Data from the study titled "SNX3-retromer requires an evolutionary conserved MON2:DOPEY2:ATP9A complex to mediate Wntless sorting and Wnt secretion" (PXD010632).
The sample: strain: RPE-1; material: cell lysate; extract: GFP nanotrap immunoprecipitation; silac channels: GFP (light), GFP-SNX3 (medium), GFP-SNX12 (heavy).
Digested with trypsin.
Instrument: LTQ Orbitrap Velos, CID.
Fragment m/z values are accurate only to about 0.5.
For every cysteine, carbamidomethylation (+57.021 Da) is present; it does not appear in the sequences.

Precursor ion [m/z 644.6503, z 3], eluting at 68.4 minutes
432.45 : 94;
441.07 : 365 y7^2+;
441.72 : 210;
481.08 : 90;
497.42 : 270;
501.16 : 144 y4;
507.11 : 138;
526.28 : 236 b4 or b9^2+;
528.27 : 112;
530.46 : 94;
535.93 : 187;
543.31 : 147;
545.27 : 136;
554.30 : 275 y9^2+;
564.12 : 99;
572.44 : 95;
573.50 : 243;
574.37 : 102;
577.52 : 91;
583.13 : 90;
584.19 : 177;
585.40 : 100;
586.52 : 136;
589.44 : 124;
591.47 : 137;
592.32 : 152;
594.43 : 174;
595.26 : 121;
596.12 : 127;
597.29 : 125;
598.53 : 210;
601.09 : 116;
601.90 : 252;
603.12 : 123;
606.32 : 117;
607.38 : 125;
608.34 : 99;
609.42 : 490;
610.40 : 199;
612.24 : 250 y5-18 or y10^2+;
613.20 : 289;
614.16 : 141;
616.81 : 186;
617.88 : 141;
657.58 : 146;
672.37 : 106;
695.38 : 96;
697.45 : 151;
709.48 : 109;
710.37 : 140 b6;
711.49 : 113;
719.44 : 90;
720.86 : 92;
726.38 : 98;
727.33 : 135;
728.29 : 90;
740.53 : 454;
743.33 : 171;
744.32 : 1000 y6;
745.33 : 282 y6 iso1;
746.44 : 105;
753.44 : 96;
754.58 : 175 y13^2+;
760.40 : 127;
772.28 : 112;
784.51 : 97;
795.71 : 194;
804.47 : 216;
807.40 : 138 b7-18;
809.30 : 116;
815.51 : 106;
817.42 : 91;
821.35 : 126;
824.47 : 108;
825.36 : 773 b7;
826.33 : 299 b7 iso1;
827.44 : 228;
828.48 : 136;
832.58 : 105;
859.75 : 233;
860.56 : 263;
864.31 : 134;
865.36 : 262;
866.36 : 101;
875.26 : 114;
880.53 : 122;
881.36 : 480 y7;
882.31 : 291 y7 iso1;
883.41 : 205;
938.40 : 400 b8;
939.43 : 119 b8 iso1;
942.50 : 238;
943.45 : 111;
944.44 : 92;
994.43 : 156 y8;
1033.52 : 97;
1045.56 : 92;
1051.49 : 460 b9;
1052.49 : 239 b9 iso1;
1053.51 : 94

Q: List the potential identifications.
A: ER[Label:13C(6)15N(4)]ETALDILHNENSDR[Label:13C(6)15N(4)] - 99%

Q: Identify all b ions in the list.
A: b6, b7, b8 and b9.

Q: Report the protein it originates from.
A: Merlin (NF2, P35240), residues 553 to 568.